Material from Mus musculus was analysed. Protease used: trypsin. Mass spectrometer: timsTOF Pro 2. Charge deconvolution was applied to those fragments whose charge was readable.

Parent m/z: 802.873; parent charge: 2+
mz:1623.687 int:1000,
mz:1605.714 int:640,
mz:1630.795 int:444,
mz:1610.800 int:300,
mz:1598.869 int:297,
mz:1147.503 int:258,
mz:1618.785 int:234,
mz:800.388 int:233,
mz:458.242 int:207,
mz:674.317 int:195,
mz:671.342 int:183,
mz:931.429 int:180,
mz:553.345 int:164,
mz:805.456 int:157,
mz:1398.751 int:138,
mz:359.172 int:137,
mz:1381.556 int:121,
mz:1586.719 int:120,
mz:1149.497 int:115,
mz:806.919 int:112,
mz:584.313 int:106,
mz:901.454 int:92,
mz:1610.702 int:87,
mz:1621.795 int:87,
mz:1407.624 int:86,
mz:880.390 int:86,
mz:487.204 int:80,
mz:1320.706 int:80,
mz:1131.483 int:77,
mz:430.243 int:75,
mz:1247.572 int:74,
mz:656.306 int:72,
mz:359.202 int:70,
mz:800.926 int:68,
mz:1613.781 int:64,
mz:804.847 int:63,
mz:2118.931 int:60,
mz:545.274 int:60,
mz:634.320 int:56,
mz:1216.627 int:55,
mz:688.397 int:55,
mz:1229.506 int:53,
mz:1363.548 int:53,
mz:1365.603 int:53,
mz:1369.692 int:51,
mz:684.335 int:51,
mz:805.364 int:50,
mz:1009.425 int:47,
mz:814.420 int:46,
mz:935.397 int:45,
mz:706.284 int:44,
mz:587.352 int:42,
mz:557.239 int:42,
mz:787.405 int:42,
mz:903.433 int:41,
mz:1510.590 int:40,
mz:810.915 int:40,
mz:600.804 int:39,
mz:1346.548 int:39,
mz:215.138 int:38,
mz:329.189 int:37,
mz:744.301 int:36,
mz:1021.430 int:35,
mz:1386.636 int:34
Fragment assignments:
ion	m/z
y_3	359.202
y_5	584.313
y_6	671.342
y_7	800.388
y_8	931.429
y_10	1147.503
b_4	359.172
b_5	458.242
b_6	545.274
b_7	674.317
b_10	1021.430
b_11	1149.497
b_7-H2O	656.306
b_11-H2O	1131.483
b_12-NH3	1229.506
Possible peptides:
#1 GGLMVSEMESQPPSR - almost certain, 99%
Chemical formula: C65H109N19O24S2
Theoretical neutral mass: 1603.7334 Da
Matched intensity: 25%
Bond coverage: 9 of 14
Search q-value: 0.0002
Protein match: Pre-mRNA-processing factor 40 homolog A (Prpf40a, Q9R1C7)
Measured neutral mass: 1603.731 Da
Order not fixed by the main ion series: G1-M4, P13-R15